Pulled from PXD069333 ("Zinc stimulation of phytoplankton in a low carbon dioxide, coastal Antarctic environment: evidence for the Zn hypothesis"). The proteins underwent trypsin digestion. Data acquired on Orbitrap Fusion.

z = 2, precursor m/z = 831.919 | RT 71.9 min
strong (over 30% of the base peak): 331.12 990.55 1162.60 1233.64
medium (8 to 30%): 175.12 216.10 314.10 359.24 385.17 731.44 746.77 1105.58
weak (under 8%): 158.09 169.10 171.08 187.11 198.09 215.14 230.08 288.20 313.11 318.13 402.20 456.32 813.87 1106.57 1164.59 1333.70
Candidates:
* TNDVAGDGTTTATVLAR (confidence 99%)
Modified residues: none | Chemical formula: C67H115N21O28
Fragment annotation: 175.12 -> y1, 359.24 -> y3, 731.44 -> y7, 990.55 -> y10, 1105.58 -> y11, 1162.60 -> y12, 1233.64 -> y13, 216.10 -> b2, 331.12 -> b3, 158.09 -> y1-NH3, 198.09 -> b2-H2O, 313.11 -> b3-H2O, 314.10 -> b3-NH3, 230.08 -> internal ND